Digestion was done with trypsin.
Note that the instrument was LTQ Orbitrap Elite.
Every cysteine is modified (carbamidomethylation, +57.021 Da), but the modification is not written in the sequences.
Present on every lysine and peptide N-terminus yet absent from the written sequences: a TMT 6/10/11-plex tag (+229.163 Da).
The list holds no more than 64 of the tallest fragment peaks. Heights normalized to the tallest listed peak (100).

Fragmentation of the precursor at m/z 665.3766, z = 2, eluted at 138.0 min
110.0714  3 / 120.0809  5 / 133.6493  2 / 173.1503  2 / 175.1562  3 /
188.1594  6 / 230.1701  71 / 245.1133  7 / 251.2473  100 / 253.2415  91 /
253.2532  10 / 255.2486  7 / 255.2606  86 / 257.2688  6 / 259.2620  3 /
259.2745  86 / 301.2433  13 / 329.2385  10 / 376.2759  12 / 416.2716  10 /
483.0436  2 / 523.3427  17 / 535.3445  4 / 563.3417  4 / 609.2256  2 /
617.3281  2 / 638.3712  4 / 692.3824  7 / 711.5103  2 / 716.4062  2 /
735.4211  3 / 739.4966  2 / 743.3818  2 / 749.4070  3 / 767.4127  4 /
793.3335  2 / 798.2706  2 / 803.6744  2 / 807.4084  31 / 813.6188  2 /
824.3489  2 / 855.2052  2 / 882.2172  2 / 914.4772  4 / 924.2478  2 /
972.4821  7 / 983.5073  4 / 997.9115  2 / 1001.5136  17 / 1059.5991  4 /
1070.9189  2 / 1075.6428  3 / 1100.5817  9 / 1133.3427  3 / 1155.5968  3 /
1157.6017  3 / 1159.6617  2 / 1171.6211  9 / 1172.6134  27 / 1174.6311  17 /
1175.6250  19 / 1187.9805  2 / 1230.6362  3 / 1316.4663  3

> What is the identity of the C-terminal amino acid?
Lysine (K)

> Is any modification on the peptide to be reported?
No reportable modification.

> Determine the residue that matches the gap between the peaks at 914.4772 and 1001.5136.
Subtraction gives 87.0364, which matches the residue mass of serine (S) (87.0320).

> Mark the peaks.
230.1701 → tag ion
807.4084 → b5
1001.5136 → y6
523.3427 → y2
301.2433 → a1
376.2759 → y1
416.2716 → b2
329.2385 → b1
692.3824 → b4
120.0809 → imm F
638.3712 → y3
914.4772 → y5
983.5073 → y6-18
563.3417 → b3
767.4127 → y4
535.3445 → a3
749.4070 → y4-18

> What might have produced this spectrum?
VSFEDFK, secure, 99%

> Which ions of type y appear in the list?
y1, y2, y3, y4, y5 and y6.